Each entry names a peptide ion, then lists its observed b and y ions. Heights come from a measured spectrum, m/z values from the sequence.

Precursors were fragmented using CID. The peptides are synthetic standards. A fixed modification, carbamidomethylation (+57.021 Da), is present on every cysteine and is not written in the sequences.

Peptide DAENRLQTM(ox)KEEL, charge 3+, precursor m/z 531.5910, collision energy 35
ion 187.071: 11 (b2) | ion 261.145: 1 (y2) |
ion 293.633: 2 (b5++) | ion 316.114: 5 (b3) |
ion 333.162: 1 (y5++) | ion 350.175: 4 (b6++) |
ion 383.686: 4 (y6++) | ion 390.187: 1 (y3) |
ion 414.204: 13 (b7++) | ion 430.157: 3 (b4) |
ion 447.715: 4 (y7++) | ion 464.728: 3 (b8++) |
ion 504.258: 10 (y8++) | ion 518.282: 2 (y4) |
ion 538.245: 1 (b9++) | ion 582.308: 6 (y9++) |
ion 586.258: 4 (b5) | ion 602.293: 1 (b10++) |
ion 639.330: 43 (y10++) | ion 665.317: 3 (y5) |
ion 666.814: 10 (b11++) | ion 699.342: 4 (b6) |
ion 703.851: 100 (y11++) | ion 731.336: 70 (b12++) |
ion 739.369: 1 (y12++) | ion 766.365: 13 (y6) |
ion 827.401: 3 (b7) | ion 894.424: 3 (y7) |
ion 928.448: 1 (b8) | ion 1007.508: 1 (y8) |
ion 1075.484: 1 (b9) | ion 1203.579: 1 (b10)

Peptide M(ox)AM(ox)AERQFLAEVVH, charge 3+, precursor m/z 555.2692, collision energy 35
ion 156.077: 3 (y1) | ion 219.080: 8 (b2) |
ion 242.132: 1 (y4++) | ion 255.145: 12 (y2) |
ion 277.650: 2 (y5++) | ion 334.192: 4 (y6++) |
ion 354.214: 10 (y3) | ion 361.652: 5 (b6++) |
ion 366.115: 9 (b3) | ion 407.727: 1 (y7++) |
ion 425.681: 29 (b7++) | ion 437.152: 3 (b4) |
ion 483.256: 23 (y4) | ion 499.215: 43 (b8++) |
ion 549.806: 1 (y9++) | ion 554.293: 1 (y5) |
ion 555.757: 1 (b9++) | ion 566.195: 3 (b5) |
ion 591.276: 12 (b10++) | ion 614.328: 11 (y10++) |
ion 649.846: 69 (y11++) | ion 655.797: 35 (b11++) |
ion 667.377: 51 (y6) | ion 705.331: 16 (b12++) |
ion 722.296: 5 (b6) | ion 723.364: 100 (y12++) |
ion 754.865: 6 (b13++) | ion 758.882: 23 (y13++) |
ion 814.446: 10 (y7) | ion 850.355: 8 (b7) |
ion 942.504: 2 (y8) | ion 997.423: 6 (b8) |
ion 1098.605: 1 (y9) | ion 1110.507: 2 (b9) |
ion 1181.544: 1 (b10) | ion 1227.648: 1 (y10) |
ion 1298.685: 1 (y11) | ion 1310.587: 1 (b11) |
ion 1409.655: 1 (b12)

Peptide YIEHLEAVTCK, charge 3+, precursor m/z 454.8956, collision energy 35
ion 147.113: 1 (y1) | ion 154.075: 1 (y2++) |
ion 204.599: 1 (y3++) | ion 254.133: 2 (y4++) |
ion 272.132: 1 (b4++) | ion 277.155: 11 (b2) |
ion 289.652: 2 (y5++) | ion 307.143: 1 (y2) |
ion 328.674: 1 (b5++) | ion 354.173: 1 (y6++) |
ion 393.195: 7 (b6++) | ion 406.197: 1 (b3) |
ion 408.191: 15 (y3) | ion 410.715: 3 (y7++) |
ion 478.248: 1 (b8++) | ion 479.245: 5 (y8++) |
ion 507.260: 7 (y4) | ion 528.772: 1 (b9++) |
ion 543.766: 100 (y9++) | ion 578.297: 14 (y5) |
ion 600.308: 27 (y10++) | ion 608.787: 1 (b10++) |
ion 656.340: 1 (b5) | ion 707.339: 4 (y6) |
ion 785.383: 2 (b6) | ion 820.423: 4 (y7) |
ion 856.420: 4 (b7) | ion 955.488: 1 (b8) |
ion 957.482: 1 (y8) | ion 1056.536: 1 (b9) |
ion 1086.525: 1 (y9)

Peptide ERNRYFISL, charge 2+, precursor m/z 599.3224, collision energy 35
ion 219.134: 7 (y2) | ion 278.651: 3 (b4++) |
ion 286.151: 2 (b2) | ion 332.218: 1 (y3) |
ion 360.183: 2 (b5++) | ion 400.194: 1 (b3) |
ion 433.717: 9 (b6++) | ion 490.259: 12 (b7++) |
ion 533.775: 39 (b8++) | ion 534.801: 100 (y8++) |
ion 556.295: 3 (b4) | ion 642.350: 1 (y5) |
ion 719.358: 1 (b5) | ion 798.451: 3 (y6) |
ion 866.427: 1 (b6) | ion 912.494: 7 (y7) |
ion 979.511: 1 (b7) | ion 1066.543: 1 (b8) |
ion 1068.595: 1 (y8)

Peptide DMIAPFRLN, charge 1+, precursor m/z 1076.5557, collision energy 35
ion 360.159: 1 (b3) | ion 402.246: 1 (y3) |
ion 431.196: 1 (b4) | ion 528.249: 1 (b5) |
ion 549.314: 1 (y4) | ion 646.367: 3 (y5) |
ion 675.317: 1 (b6) | ion 717.404: 3 (y6) |
ion 830.488: 4 (y7) | ion 831.418: 16 (b7) |
ion 944.502: 53 (b8) | ion 961.529: 100 (y8)

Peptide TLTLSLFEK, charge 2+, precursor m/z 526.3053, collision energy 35
ion 215.139: 25 (b2) | ion 276.155: 1 (y2) |
ion 312.174: 1 (y5++) | ion 316.187: 6 (b3) |
ion 368.716: 1 (y6++) | ion 419.239: 4 (y7++) |
ion 423.224: 4 (y3) | ion 429.271: 3 (b4) |
ion 475.781: 1 (y8++) | ion 536.308: 3 (y4) |
ion 623.340: 14 (y5) | ion 629.387: 2 (b6) |
ion 736.424: 12 (y6) | ion 776.455: 1 (b7) |
ion 837.472: 100 (y7) | ion 905.498: 1 (b8) |
ion 950.556: 1 (y8)

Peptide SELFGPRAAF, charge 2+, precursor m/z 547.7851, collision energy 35
ion 166.086: 11 (y1) | ion 217.082: 34 (b2) |
ion 237.123: 3 (y2) | ion 281.161: 1 (y5++) |
ion 308.160: 1 (y3) | ion 330.166: 44 (b3) |
ion 383.206: 6 (y7++) | ion 394.208: 1 (b7++) |
ion 429.727: 3 (b8++) | ion 439.748: 32 (y8++) |
ion 464.262: 1 (y4) | ion 465.246: 30 (b9++) |
ion 477.234: 29 (b4) | ion 504.269: 3 (y9++) |
ion 534.256: 13 (b5) | ion 561.314: 38 (y5) |
ion 618.336: 100 (y6) | ion 631.309: 1 (b6) |
ion 765.404: 70 (y7) | ion 787.410: 5 (b7) |
ion 858.447: 7 (b8) | ion 878.488: 30 (y8) |
ion 929.484: 30 (b9) | ion 1007.531: 1 (y9)

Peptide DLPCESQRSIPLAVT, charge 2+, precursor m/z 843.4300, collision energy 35
ion 290.171: 1 (y3) | ion 326.171: 1 (b3) |
ion 403.255: 1 (y4) | ion 486.202: 1 (b4) |
ion 500.308: 51 (y5) | ion 536.311: 1 (y10++) |
ion 537.238: 1 (b9++) | ion 613.392: 2 (y6) |
ion 615.244: 1 (b5) | ion 642.306: 2 (b11++) |
ion 680.848: 2 (y12++) | ion 698.848: 7 (b12++) |
ion 700.424: 3 (y7) | ion 702.276: 1 (b6) |
ion 729.375: 29 (y13++) | ion 734.367: 46 (b13++) |
ion 783.901: 100 (b14++) | ion 785.917: 8 (y14++) |
ion 830.335: 2 (b7) | ion 856.525: 1 (y8) |
ion 984.584: 1 (y9) | ion 986.436: 2 (b8) |
ion 1071.616: 2 (y10) | ion 1073.468: 3 (b9) |
ion 1186.552: 92 (b10) | ion 1200.658: 1 (y11) |
ion 1283.605: 1 (b11) | ion 1360.689: 1 (y12) |
ion 1396.689: 3 (b12) | ion 1457.742: 1 (y13) |
ion 1467.726: 2 (b13)

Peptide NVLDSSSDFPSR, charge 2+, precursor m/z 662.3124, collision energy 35
ion 214.119: 19 (b2) | ion 262.151: 5 (y2) |
ion 327.203: 20 (b3) | ion 359.204: 60 (y3) |
ion 398.185: 1 (y7++) | ion 441.701: 1 (y8++) |
ion 442.230: 12 (b4) | ion 499.215: 1 (y9++) |
ion 506.272: 26 (y4) | ion 529.262: 9 (b5) |
ion 555.757: 28 (y10++) | ion 605.291: 4 (y11++) |
ion 616.294: 9 (b6) | ion 621.299: 13 (y5) |
ion 703.326: 4 (b7) | ion 708.331: 22 (y6) |
ion 795.363: 19 (y7) | ion 818.353: 20 (b8) |
ion 882.395: 30 (y8) | ion 965.421: 45 (b9) |
ion 997.422: 70 (y9) | ion 1062.474: 5 (b10) |
ion 1110.506: 100 (y10) | ion 1149.506: 2 (b11)

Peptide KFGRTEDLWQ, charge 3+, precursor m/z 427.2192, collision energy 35
ion 147.076: 12 (y1) | ion 245.150: 1 (b4++) |
ion 276.171: 1 (b2) | ion 333.156: 3 (y2) |
ion 333.192: 3 (b3) | ion 360.195: 1 (b6++) |
ion 417.709: 2 (b7++) | ion 446.240: 1 (y3) |
ion 474.233: 12 (y7++) | ion 474.251: 12 (b8++) |
ion 489.293: 1 (b4) | ion 502.743: 1 (y8++) |
ion 561.267: 1 (y4) | ion 567.291: 100 (b9++) |
ion 576.278: 5 (y9++) | ion 690.309: 1 (y5) |
ion 719.383: 1 (b6) | ion 791.357: 1 (y6) |
ion 834.410: 1 (b7) | ion 947.458: 1 (y7) |
ion 947.495: 1 (b8) | ion 1004.480: 1 (y8)